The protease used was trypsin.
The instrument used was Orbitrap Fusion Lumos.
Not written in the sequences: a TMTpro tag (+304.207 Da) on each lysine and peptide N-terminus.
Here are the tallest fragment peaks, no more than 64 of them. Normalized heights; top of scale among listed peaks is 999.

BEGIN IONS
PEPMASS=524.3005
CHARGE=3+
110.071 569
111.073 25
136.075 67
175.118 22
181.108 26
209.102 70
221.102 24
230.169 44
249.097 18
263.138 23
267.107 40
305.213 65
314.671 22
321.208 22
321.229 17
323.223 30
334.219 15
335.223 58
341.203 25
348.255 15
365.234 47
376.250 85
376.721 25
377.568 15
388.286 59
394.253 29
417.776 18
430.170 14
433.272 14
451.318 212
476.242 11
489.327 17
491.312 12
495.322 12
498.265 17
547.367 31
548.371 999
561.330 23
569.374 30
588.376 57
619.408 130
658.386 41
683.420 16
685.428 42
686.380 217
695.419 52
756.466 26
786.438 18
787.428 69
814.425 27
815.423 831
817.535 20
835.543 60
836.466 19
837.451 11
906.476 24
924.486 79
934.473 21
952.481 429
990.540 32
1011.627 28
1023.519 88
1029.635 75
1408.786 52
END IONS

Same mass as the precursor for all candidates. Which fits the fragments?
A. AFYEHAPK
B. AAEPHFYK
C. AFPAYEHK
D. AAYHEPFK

Choice A (AFYEHAPK). Count the b and y ions that match: 9 for A, 2 for B, 3 for C and 2 for D.

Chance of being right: 0.99
Annotated peaks:
110.071  H immonium
111.073  H immonium 13C
136.075  Y immonium
181.108  internal HA-CO
209.102  internal HA
249.097  internal EH-H2O
267.107  internal EH
305.213  intact tag
348.255  a1
376.250  b1
430.170  internal YEH
451.318  y1
495.322  a2
548.371  y2
619.408  y3
658.386  a3
686.380  b3
756.466  y4
787.428  a4
815.423  b4
924.486  a5
934.473  b5-H2O
952.481  b5
1023.519  b6